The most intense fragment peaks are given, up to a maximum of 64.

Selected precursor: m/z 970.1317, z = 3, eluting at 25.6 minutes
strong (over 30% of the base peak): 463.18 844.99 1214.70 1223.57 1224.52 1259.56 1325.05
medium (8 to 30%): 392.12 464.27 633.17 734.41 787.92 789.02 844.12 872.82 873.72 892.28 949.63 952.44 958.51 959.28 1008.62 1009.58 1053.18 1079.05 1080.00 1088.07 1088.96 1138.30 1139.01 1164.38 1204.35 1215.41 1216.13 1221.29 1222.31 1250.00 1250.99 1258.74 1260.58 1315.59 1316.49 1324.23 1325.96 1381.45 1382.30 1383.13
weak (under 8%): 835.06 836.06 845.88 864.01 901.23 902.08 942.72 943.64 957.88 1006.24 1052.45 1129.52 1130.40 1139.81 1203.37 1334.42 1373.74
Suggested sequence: AREWMDQQGLDMLLGGTNSATGLAMNK [confident]
Formula: C121H198N36O41S3 | Explained intensity: 52% | Backbone bonds with an ion: 14 of 26 | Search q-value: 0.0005 | Precursor neutral mass: 2907.373 Da | Residues whose order the peaks leave open: A1-L10, D11-L13, G22-L23
What each peak is: y_3 at 392.12, y_4 at 463.18, y_4 13C at 464.27, y_6 at 633.17, y_7 at 734.41, b_13(2+) at 787.92, b_15-H2O(2+) at 864.01, b_15(2+) at 872.82, y_9 at 892.28, b_16(2+) at 901.23, y_10 at 1006.24, b_19(2+) at 1052.45, b_20-H2O(2+) at 1079.05, b_20(2+) at 1088.07, b_21-H2O(2+) at 1129.52, b_21(2+) at 1139.01, y_12 at 1164.38, y_13-H2O at 1203.37, b_23-H2O(2+) at 1214.70, b_10 at 1215.41, y_13 at 1221.29, y_13 13C at 1222.31, b_23(2+) at 1223.57, b_24-H2O(2+) at 1250.00, b_24(2+) at 1259.56, b_25-H2O(2+) at 1315.59, b_25(2+) at 1325.05, y_14 at 1334.42, b_26(2+) at 1381.45

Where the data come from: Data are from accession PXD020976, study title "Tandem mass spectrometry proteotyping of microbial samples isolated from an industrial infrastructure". Peptides were generated by digestion with trypsin. Acquired on LTQ Orbitrap. Expect fragment mass errors of up to 0.5 m/z.